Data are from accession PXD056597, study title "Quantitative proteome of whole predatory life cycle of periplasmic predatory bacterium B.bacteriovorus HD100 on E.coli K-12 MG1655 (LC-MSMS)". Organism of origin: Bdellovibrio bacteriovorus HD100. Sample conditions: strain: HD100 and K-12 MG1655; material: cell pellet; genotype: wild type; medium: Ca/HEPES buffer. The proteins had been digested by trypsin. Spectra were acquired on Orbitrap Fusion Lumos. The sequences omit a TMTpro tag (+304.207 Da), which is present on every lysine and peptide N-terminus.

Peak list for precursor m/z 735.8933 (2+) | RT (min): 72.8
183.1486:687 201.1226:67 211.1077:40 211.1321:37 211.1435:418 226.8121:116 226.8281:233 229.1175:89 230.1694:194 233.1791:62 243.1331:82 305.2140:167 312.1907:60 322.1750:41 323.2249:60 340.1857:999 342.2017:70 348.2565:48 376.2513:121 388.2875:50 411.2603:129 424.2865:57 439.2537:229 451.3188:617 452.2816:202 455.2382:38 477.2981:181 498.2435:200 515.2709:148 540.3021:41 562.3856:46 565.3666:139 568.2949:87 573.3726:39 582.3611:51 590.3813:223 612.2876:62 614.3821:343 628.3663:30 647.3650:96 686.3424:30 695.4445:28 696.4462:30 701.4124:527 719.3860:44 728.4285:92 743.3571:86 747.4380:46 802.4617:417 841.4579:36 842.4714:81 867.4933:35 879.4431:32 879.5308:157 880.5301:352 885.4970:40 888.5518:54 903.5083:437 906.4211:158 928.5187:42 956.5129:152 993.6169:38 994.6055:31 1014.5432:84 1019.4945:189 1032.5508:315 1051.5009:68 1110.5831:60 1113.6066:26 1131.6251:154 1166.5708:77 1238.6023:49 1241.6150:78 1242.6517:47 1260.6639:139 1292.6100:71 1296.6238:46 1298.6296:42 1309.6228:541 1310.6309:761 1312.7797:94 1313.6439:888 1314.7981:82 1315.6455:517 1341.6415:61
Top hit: FLYGGNPGWR
Confidence: strong, 90%
Formula: C64[13C]7H100N16[15N]2O16
Mass error: -1.3 ppm
Intensity explained: 13%
Backbone bonds with an ion: 6 of 9
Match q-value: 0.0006
From protein: Phosphoglycerol transferase (Bd2574, Q6MK39)
Position in protein: 423-432
Species: Bdellovibrio bacteriovorus
Measured neutral mass: 1469.772 Da
Order not shown by the fragments: P7-G8, W9-R10
Labelled peaks:
305.2140: tag ion
424.2865: a(1)
452.2816: b(1)
498.2435: y(4)-NH3
515.2709: y(4)
565.3666: b(2)
612.2876: y(5)-NH3
728.4285: b(3)
743.3571: y(7)
842.4714: b(5)
906.4211: y(8)
928.5187: a(6)
956.5129: b(6)
1019.4945: y(9)
1110.5831: b(8)